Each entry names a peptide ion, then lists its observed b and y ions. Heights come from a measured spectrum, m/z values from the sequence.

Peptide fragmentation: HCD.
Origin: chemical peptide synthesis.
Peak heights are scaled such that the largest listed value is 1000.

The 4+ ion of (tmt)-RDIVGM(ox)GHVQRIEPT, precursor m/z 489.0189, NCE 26
217.118  800 (y2)
251.153  200 (b2²⁺)
371.201  400 (b8³⁺)
459.257  600 (b6²⁺)
490.270  200 (y8²⁺)
556.298  400 (b8²⁺)
579.652  1000 (b13³⁺)

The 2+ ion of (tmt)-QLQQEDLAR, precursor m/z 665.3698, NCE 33
175.119  510 (y1)
246.156  50 (y2)
358.229  480 (b1)
359.240  1000 (y3)
471.313  250 (b2)
474.267  190 (y4)
599.371  270 (b3)
603.310  50 (y5)
727.430  150 (b4)
731.368  80 (y6)
856.473  160 (b5)
859.427  150 (y7)
971.500  880 (b6)
972.511  520 (y8)
1084.584  170 (b7)
1155.621  190 (b8)

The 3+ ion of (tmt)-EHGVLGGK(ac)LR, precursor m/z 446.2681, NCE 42
175.119  210 (y1)
248.639  1000 (b2²⁺)
277.150  270 (b3²⁺)
288.203  50 (y2)
359.213  650 (b1)
458.309  20 (y3)
496.272  200 (b2)
515.330  60 (y4)
525.301  60 (b8²⁺)
553.293  520 (b3)
572.352  460 (y5)
652.362  30 (b4)
685.436  240 (y6)
784.504  20 (y7)

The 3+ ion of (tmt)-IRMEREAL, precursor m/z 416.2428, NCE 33
132.102  1000 (y1)
203.139  206 (y2)
250.181  559 (b2²⁺)
315.702  118 (b3²⁺)
332.182  29 (y3)
343.254  353 (b1)
380.223  412 (b4²⁺)
452.737  206 (y7²⁺)
458.273  59 (b5²⁺)
488.283  323 (y4)
522.795  88 (b6²⁺)
558.313  147 (b7²⁺)
617.325  265 (y5)
748.366  294 (y6)

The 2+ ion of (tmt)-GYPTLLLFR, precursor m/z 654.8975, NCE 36
175.119  1000 (y1)
287.192  530 (b1)
322.187  140 (y2)
430.274  20 (y7²⁺)
435.271  90 (y3)
450.255  710 (b2)
547.308  20 (b3)
548.355  80 (y4)
648.355  420 (b4)
661.440  70 (y5)
761.440  980 (b5)
859.540  740 (y7)
874.524  770 (b6)
987.608  320 (b7)
1022.603  120 (y8)
1134.676  130 (b8)

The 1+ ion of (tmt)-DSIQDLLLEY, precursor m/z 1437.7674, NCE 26
345.197  60 (b1)
432.229  30 (b2)
545.313  100 (b3)
673.372  130 (b4)
788.399  530 (b5)
893.461  10 (y7)
901.483  530 (b6)
1014.567  1000 (b7)
1127.651  870 (b8)
1256.694  950 (b9)

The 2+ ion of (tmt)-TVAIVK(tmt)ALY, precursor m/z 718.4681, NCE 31
295.165  10 (y2)
331.218  220 (b1)
430.286  200 (b2)
501.323  230 (b3)
535.871  350 (b6²⁺)
571.389  660 (b7²⁺)
614.407  280 (b4)
627.931  1000 (b8²⁺)
713.476  230 (b5)
723.460  220 (y4)
822.529  220 (y5)
935.613  140 (y6)
1006.650  250 (y7)
1105.718  170 (y8)

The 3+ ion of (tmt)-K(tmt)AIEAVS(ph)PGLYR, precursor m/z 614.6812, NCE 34
175.119  330 (y1)
294.218  120 (b1²⁺)
303.174  20 (y5²⁺)
329.736  290 (b2²⁺)
338.182  120 (y2)
386.278  310 (b3²⁺)
450.800  580 (b4²⁺)
486.318  440 (b5²⁺)
508.288  30 (y4)
535.852  200 (b6²⁺)
605.341  1000 (y5)
696.389  30 (b9²⁺)
752.931  20 (b10²⁺)
771.549  10 (b3)
900.592  40 (b4)
971.629  40 (b5)

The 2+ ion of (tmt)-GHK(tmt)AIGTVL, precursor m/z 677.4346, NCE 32
231.170  40 (y2)
287.192  50 (b1)
424.251  70 (b2)
426.776  340 (b4²⁺)
483.318  710 (b5²⁺)
511.829  260 (b6²⁺)
534.342  40 (y8²⁺)
562.353  870 (b7²⁺)
611.887  1000 (b8²⁺)
781.508  20 (b3)
852.546  40 (b4)
930.619  60 (y7)
1067.677  40 (y8)
1123.699  20 (b7)

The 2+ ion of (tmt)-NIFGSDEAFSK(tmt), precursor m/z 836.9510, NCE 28
344.213  710 (b1)
376.276  450 (y1)
457.297  1000 (b2)
463.308  490 (y2)
604.366  530 (b3)
610.376  300 (y3)
661.387  250 (b4)
681.413  360 (y4)
810.456  760 (y5)
863.446  780 (b6)
925.483  200 (y6)
992.489  250 (b7)
1012.515  180 (y7)
1063.526  240 (b8)
1069.536  530 (y8)
1210.594  240 (b9)
1216.605  800 (y9)
1297.626  130 (b10)
1329.689  250 (y10)